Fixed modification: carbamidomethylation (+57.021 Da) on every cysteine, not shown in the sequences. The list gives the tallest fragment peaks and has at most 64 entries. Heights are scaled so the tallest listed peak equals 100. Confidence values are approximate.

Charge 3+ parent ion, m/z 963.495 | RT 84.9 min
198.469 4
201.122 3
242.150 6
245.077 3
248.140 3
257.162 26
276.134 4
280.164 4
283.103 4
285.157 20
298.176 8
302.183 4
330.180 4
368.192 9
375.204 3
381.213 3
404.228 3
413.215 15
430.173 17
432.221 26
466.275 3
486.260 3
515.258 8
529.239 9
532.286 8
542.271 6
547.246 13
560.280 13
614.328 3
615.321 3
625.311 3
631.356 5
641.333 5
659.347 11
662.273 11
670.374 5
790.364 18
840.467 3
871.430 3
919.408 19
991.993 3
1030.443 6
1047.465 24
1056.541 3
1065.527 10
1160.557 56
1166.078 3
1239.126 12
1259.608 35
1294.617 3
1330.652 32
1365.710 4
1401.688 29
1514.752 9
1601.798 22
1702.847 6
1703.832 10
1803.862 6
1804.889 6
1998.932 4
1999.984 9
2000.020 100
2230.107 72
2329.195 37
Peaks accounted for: [(2000.02, "y18"), (2230.11, "y20"), (1160.56, "y9"), (2329.20, "y21"), (1259.61, "y10"), (1330.65, "y11"), (1401.69, "y12"), (432.22, "y3"), (257.16, "a4"), (1047.47, "y8"), (1601.80, "y14"), (285.16, "b4"), (919.41, "y7"), (790.36, "y6"), (413.22, "b5"), (560.28, "b6"), (547.25, "y4"), (659.35, "b7"), (662.27, "y5"), (529.24, "y4-H2O"), (1514.75, "y13"), (298.18, "internal PVT"), (532.29, "a6"), (542.27, "b6-H2O"), (242.15, "internal LQ"), (1702.85, "y15"), (1030.44, "y8-NH3"), (641.33, "b7-H2O"), (631.36, "a7"), (280.16, "internal PVT-H2O"), (276.13, "internal QF"), (991.99, "y18-NH3++"), (248.14, "internal QF-CO"), (1056.54, "y19-NH3++"), (375.20, "internal QFV"), (871.43, "b9-H2O"), (201.12, "internal VT")]
Plausible peptides:
1. GGGLQFVTEPVTTSLAAVLQEKDDQER: almost certain
Modified residues: none
Chemical formula: C124H202N34O45
Intensity explained: 82%
Cleavages seen: 18 of 26
Source protein: Protein kinase domain-containing protein (SMACR_03392, A0A8S8ZQ07)
Taxon: Sordaria macrospora
Precursor neutral mass: 2887.463 Da

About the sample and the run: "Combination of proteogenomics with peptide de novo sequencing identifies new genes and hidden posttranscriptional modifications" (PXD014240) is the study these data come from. The sample comes from Sordaria macrospora. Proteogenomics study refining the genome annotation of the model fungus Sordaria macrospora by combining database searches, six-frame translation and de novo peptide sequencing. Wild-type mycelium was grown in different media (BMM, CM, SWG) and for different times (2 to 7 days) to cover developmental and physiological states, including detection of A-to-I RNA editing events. Experimental condition: strain: R19027 (wild type); genotype: wild type; genome: PRJNA391581; material: mycelium; time: 7 days; medium: BMM liquid medium; method: trypsin digestion, pH 8. The digestion used trypsin.